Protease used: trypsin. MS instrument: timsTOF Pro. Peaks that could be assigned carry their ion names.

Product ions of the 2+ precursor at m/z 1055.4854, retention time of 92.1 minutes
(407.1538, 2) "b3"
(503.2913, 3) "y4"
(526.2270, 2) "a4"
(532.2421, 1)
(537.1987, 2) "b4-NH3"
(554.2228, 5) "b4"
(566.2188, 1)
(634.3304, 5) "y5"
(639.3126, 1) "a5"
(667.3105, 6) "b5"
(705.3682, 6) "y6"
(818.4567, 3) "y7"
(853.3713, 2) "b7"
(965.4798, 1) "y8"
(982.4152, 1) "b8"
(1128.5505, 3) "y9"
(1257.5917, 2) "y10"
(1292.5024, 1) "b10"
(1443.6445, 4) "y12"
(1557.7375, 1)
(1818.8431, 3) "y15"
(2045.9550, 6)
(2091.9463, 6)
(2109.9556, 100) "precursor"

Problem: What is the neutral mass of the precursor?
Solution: 2108.956 Da, the result of (m/z minus 1.00728) times 2.

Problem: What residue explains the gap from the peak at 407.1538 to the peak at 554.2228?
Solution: The match is phenylalanine (F): gap 147.0690, residue mass 147.0684.

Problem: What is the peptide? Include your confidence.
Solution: YQDFLGEEYM[+15.9949]IAMQSLR
How sure: confident

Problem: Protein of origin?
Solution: Serotransferrin (LOC115169858, A0A674DA93, Salmo trutta), residues 668 to 684 (not unique: other genes encoding it, 2).